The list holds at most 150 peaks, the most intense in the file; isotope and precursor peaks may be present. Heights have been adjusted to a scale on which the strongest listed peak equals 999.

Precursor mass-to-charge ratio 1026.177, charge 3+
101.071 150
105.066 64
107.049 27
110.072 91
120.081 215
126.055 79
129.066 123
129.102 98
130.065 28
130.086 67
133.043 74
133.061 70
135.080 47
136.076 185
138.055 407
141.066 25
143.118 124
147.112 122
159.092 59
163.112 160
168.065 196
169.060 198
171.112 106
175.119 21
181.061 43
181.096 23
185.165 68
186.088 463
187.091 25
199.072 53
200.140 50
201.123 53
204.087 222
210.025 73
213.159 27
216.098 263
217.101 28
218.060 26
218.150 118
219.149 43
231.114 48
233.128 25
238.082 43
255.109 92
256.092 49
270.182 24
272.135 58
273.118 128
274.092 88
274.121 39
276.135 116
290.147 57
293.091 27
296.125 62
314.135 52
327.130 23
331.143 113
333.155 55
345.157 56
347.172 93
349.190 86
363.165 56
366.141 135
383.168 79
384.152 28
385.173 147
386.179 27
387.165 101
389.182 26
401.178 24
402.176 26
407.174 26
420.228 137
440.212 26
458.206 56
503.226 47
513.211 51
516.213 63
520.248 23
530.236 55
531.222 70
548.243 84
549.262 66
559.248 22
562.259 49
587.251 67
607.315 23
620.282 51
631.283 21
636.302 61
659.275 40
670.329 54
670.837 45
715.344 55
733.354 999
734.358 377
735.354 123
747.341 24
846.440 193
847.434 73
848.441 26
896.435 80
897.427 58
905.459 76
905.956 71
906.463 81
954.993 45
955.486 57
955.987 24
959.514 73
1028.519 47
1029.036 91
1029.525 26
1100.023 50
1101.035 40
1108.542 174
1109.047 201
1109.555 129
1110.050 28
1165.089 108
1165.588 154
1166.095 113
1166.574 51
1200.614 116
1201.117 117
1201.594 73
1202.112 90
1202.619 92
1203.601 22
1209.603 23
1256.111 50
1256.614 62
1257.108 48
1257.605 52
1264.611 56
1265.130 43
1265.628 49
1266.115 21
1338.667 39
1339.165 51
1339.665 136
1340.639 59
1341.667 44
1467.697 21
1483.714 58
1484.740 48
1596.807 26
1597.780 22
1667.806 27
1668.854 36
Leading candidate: GQSQFQALC[Carbamidomethyl]FVTQLQHNEIIPSEAMAK with an M+1 precursor
ID confidence: 0.80
Other contenders: GQSQFQ[Deamidated]ALC[Carbamidomethyl]FVTQLQHNEIIPSEAMAK (confidence 0.05)
A deamidated peptide is hard to tell from a heavier isotope of the unmodified one.
Protein: Out at first protein homolog (OAF, Q86UD1) | Organism: Homo sapiens | Measured neutral mass: 3075.509 Da (M+1 peak)
Identified fragments for the leading candidate: 733.35 is y7+, 186.09 is b2+, 734.36 is y7+ M+1, 216.10 is internal-QS, 120.08 is imm F, 1109.05 is y19++ M+1, 169.06 is b2-NH3+, 846.44 is y8+, 1108.54 is y19++, 1165.59 is y20++ M+1, 101.07 is imm Q, 385.17 is internal-PSEA, 420.23 is y4+, 1339.67 is y12+, 1109.56 is y19++ M+2, 273.12 is b3+, 735.35 is y7+ M+2, 147.11 is y1+, 218.15 is y2+, 1201.12 is y21++ M+1, 276.14 is internal-QF, 1200.61 is y21++, 1166.10 is y20++ M+2, 1165.09 is y20++, 129.10 is y1-H2O+, 347.17 is internal-FQA, 255.11 is b3-H2O+, 110.07 is imm H, 349.19 is y3+, 548.24 is b5+, 906.46 is y16++ M+2, 383.17 is b4-H2O+, 905.46 is y16++, 133.04 is imm C(cam), 959.51 is y9+, 905.96 is y16++ M+1, 531.22 is b5-NH3+, 587.25 is internal-PSEAMA, 130.09 is y1-NH3+, 549.26 is y5+, 516.21 is internal-PSEAM, 296.13 is internal-PSE-H2O, 1256.61 is y22-NH3++ M+1, 636.30 is y6+, 955.49 is y17++ M+1, 345.16 is internal-ALC[Carbamidomethyl], 363.17 is internal-SQF, 1264.61 is y22++, 530.24 is b5-H2O+, 715.34 is y7-H2O+, 670.33 is y12++, 201.12 is y2-NH3+, 314.14 is internal-PSE, 1257.61 is y22-NH3++ M+3, 1100.02 is y19-NH3++, 200.14 is y2-H2O+, 1256.11 is y22-NH3++, 256.09 is b3-NH3+, 1257.11 is y22-NH3++ M+2, 1028.52 is y18++, 954.99 is y17++, 670.84 is y12++ M+1, 659.28 is b6-NH3+, 274.12 is internal-LC[Carbamidomethyl], 1110.05 is y19++ M+3, 217.10 is internal-QS M+1, 384.15 is b4-NH3+, 386.18 is internal-PSEA M+1, 407.17 is internal-C[Carbamidomethyl]FV, 187.09 is b2+ M+1, 747.34 is b7+, 401.18 is b4+, 955.99 is y17++ M+2, 520.25 is a5+, 1467.70 is y13+

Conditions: The sample was sourced from Homo sapiens. The peptides result from digestion with trypsin. Fragmentation = HCD.